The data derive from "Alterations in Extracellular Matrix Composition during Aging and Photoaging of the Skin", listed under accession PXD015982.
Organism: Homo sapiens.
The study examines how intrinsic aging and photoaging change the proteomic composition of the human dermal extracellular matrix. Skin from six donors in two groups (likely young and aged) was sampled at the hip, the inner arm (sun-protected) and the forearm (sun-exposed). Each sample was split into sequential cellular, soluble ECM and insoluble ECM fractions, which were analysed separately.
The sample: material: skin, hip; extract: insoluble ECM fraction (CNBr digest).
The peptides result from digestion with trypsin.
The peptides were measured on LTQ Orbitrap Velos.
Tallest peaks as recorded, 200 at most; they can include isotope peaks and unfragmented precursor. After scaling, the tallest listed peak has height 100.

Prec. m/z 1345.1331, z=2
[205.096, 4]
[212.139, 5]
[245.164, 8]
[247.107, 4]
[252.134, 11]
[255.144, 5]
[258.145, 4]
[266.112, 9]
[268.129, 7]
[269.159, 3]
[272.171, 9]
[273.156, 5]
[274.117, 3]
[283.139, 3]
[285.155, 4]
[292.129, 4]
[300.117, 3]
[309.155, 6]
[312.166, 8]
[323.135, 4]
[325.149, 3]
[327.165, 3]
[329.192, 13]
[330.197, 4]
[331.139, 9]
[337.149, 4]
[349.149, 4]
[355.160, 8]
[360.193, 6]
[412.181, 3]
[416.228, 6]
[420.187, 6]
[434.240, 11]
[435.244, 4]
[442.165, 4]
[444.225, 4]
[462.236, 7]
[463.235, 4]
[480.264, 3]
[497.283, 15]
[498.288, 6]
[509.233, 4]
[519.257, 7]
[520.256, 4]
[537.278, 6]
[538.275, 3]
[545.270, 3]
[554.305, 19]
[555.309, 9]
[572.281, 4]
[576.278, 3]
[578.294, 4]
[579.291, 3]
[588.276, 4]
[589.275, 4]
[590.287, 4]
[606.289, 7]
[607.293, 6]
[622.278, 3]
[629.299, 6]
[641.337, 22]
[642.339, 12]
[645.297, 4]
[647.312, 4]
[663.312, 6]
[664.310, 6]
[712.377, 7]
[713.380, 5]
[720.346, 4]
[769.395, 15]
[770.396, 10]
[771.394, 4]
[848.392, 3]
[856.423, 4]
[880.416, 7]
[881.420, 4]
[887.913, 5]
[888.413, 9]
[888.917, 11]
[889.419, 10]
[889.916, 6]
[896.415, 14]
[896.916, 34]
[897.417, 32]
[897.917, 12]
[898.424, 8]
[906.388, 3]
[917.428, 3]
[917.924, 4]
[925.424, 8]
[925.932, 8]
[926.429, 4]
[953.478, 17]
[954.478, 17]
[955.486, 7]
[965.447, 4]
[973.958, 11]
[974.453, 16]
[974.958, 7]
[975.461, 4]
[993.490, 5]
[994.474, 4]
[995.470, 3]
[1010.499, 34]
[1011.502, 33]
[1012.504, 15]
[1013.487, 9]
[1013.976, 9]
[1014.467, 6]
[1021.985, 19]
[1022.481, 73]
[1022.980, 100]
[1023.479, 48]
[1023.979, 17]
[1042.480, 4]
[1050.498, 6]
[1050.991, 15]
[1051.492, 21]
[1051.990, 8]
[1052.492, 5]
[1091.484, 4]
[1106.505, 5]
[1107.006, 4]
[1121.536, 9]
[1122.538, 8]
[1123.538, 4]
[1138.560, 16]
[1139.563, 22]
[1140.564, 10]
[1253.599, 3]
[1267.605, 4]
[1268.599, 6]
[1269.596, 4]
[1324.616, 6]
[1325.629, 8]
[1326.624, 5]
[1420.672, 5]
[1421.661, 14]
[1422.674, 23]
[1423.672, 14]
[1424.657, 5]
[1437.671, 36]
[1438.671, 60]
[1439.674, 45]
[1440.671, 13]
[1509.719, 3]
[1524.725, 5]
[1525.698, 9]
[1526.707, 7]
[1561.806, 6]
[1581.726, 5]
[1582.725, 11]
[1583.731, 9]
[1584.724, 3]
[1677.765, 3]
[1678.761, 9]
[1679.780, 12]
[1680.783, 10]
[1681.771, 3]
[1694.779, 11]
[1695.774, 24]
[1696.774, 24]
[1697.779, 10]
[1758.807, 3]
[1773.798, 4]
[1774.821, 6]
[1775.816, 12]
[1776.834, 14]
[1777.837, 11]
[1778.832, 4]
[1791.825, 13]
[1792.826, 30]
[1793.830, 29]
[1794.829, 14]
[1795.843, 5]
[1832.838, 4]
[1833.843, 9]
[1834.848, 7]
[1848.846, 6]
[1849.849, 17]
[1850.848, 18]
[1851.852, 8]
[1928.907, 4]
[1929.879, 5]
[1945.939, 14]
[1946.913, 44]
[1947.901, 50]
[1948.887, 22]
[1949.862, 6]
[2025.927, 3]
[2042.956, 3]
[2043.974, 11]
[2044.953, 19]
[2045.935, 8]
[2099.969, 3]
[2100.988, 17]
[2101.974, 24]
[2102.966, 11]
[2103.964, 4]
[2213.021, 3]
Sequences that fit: {"GFSGLQGPPGPP[Oxidation]GSP[Oxidation]GEQGPSGASGPAGPR": 0.70, "another sequence or form": 0.30}
Observed mass: 2688.252 Da
Annotation:
  205.10 b2
  252.13 int GPP
  255.14 y2-NH3
  258.15 int SGL
  268.13 int GPP[Oxidation]
  272.17 y2
  274.12 b3-H2O
  283.14 int QGP
  292.13 b3
  300.12 int P[Oxidation]GE
  309.16 int GPPG
  312.17 y3-NH3
  325.15 int GPP[Oxidation]G
  329.19 y3
  330.20 y3+i
  331.14 b4-H2O
  349.15 b4
  355.16 int PP[Oxidation]GS
  412.18 int EQGP
  434.24 a5
  435.24 a5+i
  444.23 b5-H2O
  462.24 b5
  463.24 b5+i
  497.28 y5
  498.29 y5+i
  509.23 int PGPP[Oxidation]GS
  519.26 int PPGPP[Oxidation]G
  520.26 int PPGPP[Oxidation]G+i
  537.28 y6-NH3
  554.31 y6
  555.31 y6+i
  572.28 b6-H2O
  590.29 b6
  629.30 b7-H2O
  641.34 y7
  642.34 y7+i
  647.31 b7
  712.38 y8
  713.38 y8+i
  769.40 y9
  770.40 y9+i
  771.39 y9+2i
  856.42 y10
  887.91 y20-NH3(2+)
  888.41 y20-NH3(2+)+i
  888.92 y20-NH3(2+)+2i
  889.42 y20-NH3(2+)+3i
  896.42 y20(2+)
  953.48 y11
  954.48 y11+i
  955.49 y11+2i
  1010.50 y12
  1011.50 y12+i
  1012.50 y12+2i
  1021.99 y23(2+)
  1050.50 y24(2+)
  1121.54 y13-NH3
  1122.54 y13-NH3+i
  1123.54 y13-NH3+2i
  1138.56 y13
  1139.56 y13+i
  1140.56 y13+2i
  1267.61 y14
  1324.62 y15
  1325.63 y15+i
  1326.62 y15+2i
  1422.67 b16
  1423.67 b16+i
  1437.67 y16
  1438.67 y16+i
  1439.67 y16+2i
  1440.67 y16+3i
  1581.73 y18
  1677.77 y19-NH3
  1679.78 b18
  1680.78 b18+i
  1694.78 y19
  1773.80 y20-H2O
  1791.83 y20
  1833.84 b20
  1834.85 b20+i
  1848.85 y21
  2025.93 y23-NH3
  2042.96 y23
  2099.97 y24